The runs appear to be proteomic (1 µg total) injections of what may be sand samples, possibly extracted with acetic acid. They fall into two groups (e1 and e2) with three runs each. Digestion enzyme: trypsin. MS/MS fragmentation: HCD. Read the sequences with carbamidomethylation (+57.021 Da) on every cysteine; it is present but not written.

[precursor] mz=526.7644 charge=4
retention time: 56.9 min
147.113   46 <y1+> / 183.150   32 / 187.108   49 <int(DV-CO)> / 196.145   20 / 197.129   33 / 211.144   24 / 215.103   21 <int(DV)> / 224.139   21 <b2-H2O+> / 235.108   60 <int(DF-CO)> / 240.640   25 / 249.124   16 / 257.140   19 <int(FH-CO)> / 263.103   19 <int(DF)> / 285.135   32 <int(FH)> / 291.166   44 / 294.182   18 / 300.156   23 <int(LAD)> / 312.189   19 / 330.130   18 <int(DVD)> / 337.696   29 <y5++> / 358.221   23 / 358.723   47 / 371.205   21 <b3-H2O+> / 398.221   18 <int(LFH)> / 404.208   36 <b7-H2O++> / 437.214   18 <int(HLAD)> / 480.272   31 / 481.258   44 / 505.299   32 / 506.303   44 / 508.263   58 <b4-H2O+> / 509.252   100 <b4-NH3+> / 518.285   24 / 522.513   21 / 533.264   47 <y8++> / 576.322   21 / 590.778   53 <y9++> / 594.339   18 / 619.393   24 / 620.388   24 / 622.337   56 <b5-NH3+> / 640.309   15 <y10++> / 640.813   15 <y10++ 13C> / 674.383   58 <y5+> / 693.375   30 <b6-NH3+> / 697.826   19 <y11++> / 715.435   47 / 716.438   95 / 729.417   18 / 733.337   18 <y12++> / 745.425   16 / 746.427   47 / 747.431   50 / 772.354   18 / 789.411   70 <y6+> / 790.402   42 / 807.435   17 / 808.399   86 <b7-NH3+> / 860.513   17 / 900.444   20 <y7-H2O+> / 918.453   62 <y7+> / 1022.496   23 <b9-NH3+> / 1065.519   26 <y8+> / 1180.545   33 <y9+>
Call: QLFHLADVDFEDERLEK
Confidence: very high
Mods: none | Precursor mass error: +0.6 ppm | Matched intensity: 56% | Cleavages seen: 9 of 16 | Neutral mass: 2103.028 Da